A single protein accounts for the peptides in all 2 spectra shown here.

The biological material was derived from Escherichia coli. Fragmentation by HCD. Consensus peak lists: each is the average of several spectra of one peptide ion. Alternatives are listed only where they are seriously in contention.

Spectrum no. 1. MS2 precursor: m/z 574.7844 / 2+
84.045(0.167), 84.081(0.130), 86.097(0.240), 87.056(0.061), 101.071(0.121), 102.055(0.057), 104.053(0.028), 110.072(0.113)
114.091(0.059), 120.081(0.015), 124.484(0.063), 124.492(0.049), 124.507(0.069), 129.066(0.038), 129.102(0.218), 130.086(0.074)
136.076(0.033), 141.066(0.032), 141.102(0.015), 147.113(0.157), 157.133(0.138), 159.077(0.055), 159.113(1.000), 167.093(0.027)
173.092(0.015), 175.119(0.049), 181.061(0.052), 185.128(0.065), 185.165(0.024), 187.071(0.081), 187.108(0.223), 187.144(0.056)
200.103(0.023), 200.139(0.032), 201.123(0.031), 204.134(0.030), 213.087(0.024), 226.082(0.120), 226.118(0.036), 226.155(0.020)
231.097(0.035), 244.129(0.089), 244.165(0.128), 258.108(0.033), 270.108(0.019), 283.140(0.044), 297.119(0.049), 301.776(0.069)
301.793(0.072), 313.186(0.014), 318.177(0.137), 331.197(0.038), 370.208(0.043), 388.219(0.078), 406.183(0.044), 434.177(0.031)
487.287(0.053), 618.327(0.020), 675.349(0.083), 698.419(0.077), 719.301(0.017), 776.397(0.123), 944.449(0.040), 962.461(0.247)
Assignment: SVGETGMVGSPK
Certainty: 99%
Fragment ions: y(1) at 147.113, y(2) at 244.165, y(3) at 331.197, y(4) at 388.219, y(5) at 487.287, y(6) at 618.327, y(7) at 675.349, y(8) at 776.397, y(10) at 962.461, b(2) at 187.108, b(3) at 244.129, y(1)-H2O at 129.102, y(1)-NH3 at 130.086, y(2)-H2O at 226.155, y(3)-H2O at 313.186, y(4)-H2O at 370.208, y(10)-H2O at 944.449, b(3)-H2O at 226.118, a(2) at 159.113, int TG-H2O at 141.066, int TG at 159.077, int GE at 187.071, int ET-H2O at 213.087, int ET at 231.097, E-H2O immonium at 84.045, K-NH3 immonium at 84.081, E immonium at 102.055, M immonium at 104.053

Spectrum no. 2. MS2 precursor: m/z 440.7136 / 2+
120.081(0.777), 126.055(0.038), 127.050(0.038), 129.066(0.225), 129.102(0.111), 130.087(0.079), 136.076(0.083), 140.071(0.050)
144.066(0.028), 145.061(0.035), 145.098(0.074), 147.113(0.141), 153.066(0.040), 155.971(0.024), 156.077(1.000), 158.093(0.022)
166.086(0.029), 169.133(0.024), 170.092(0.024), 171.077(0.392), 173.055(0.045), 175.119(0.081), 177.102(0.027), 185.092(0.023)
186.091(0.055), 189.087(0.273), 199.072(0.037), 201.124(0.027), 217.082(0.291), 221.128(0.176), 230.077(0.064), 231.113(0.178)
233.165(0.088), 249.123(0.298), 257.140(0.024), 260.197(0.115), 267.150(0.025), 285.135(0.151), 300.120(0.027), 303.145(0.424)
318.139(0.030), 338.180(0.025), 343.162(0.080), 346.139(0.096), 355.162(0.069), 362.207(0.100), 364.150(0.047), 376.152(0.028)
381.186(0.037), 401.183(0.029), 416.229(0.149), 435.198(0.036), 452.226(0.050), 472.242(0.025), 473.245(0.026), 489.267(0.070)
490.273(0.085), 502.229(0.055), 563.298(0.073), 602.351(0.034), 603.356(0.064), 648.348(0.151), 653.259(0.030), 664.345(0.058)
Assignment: TDTFLFH
Certainty: 99%
Fragment ions: y(1) at 156.077, y(2) at 303.145, y(3) at 416.229, y(4) at 563.298, y(5) at 664.345, b(2) at 217.082, y(2)-H2O at 285.135, y(6)-H2O^2 at 381.186, b(2)-H2O at 199.072, b(3)-H2O at 300.120, a(2) at 189.087, int TF-CO at 221.128, int TF-H2O at 231.113, int TF at 249.123, int DTF-H2O at 346.139, int TFL at 362.207, int DTF at 364.150, F immonium at 120.081

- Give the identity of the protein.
  Polyribonucleotide nucleotidyltransferase (pnp, P05055).

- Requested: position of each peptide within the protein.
  TDTFLFH (373-379), SVGETGMVGSPK (386-397).

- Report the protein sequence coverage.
  The peptides cover 19 of the 711 residues, i.e. 3%.